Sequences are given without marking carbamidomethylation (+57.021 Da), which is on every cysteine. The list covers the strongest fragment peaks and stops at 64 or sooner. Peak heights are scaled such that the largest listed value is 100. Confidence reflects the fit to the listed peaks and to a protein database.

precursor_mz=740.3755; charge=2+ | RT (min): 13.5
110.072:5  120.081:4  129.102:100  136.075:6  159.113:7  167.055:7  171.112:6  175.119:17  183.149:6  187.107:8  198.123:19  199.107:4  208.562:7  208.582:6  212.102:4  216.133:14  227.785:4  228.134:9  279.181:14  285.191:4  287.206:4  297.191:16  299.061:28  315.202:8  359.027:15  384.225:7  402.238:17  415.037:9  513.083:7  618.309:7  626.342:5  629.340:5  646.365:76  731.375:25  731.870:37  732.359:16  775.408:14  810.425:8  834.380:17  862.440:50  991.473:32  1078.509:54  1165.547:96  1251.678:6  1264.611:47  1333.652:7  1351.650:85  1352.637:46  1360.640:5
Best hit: KSVSSESEPFNLR (prob. 0.99)
Modified residues: none; Elemental formula: C63H102N18O23; Monoisotopic mass: 1478.7365 Da; Explained intensity: 68%; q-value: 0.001; Measured neutral mass: 1478.736 Da; Order not shown by the fragments: P9-F10, N11-L12
Peaks accounted for: imm F 120.081, internal-SV-CO 159.113, y1 175.119, internal-SV 187.107, b2-H2O 198.123, b2-NH3 199.107, b2 216.133, internal-NL 228.134, a3 287.206, b3-H2O 297.191, b3 315.202, b4-H2O 384.225, b4 402.238, b6 618.309, y5-NH3 629.340, y5 646.365, precursor-H2O(2+) 731.375, precursor-H2O(2+) M+1 731.870, y6 775.408, b8 834.380, y7 862.440, y8 991.473, b10 1078.509, y10 1165.547, y11 1264.611, y12 1351.650

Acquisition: Digest: trypsin. Instrument = Q Exactive HF; fragmentation = HCD.